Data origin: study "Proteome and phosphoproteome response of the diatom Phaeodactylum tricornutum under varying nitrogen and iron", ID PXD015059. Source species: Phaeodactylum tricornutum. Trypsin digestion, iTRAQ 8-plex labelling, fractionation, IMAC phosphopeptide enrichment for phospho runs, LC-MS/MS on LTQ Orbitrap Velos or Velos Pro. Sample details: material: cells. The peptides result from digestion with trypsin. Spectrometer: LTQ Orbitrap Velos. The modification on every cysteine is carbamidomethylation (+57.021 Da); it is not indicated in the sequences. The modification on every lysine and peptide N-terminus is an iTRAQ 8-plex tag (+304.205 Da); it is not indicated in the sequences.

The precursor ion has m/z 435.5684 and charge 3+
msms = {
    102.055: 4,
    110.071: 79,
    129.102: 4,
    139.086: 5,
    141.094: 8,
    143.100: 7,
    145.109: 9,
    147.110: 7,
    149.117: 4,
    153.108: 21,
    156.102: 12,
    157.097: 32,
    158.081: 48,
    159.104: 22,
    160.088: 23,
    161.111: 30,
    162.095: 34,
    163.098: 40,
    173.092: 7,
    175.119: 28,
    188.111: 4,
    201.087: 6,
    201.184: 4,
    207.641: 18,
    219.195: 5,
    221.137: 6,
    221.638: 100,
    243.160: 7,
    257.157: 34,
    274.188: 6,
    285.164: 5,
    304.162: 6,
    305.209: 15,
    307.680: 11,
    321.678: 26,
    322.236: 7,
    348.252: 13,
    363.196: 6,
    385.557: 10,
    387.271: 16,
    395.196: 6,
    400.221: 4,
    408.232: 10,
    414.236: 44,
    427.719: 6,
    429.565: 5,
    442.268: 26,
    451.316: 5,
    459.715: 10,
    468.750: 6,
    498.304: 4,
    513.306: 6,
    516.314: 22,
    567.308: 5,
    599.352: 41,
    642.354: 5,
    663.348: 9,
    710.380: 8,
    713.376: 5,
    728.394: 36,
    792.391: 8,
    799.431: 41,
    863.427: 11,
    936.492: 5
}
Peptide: HAEM(ox)ELVR (0.99)
Molecular formula: C48[13C]7H93N16[15N]O17S | Error: -2.1 ppm | Share of listed intensity explained: 54% | Cleavages seen: 7 of 7 | Order not fixed by the main ion series: none
Matched peaks:
  175.119 y(1)
  274.188 y(2)
  387.271 y(3)
  516.314 y(4)
  663.348 y(5)
  792.391 y(6)
  863.427 y(7)
  442.268 b(1)
  221.638 b(1)^2
  513.306 b(2)
  257.157 b(2)^2
  642.354 b(3)
  321.678 b(3)^2
  395.196 b(4)^2
  459.715 b(5)^2
  498.304 y(4)-H2O
  599.352 y(5)-CH4SO
  728.394 y(6)-CH4SO
  799.431 y(7)-CH4SO
  414.236 precursor-CH4SO^3
  429.565 precursor-H2O^3
  102.055 imm(E)
  110.071 imm(H)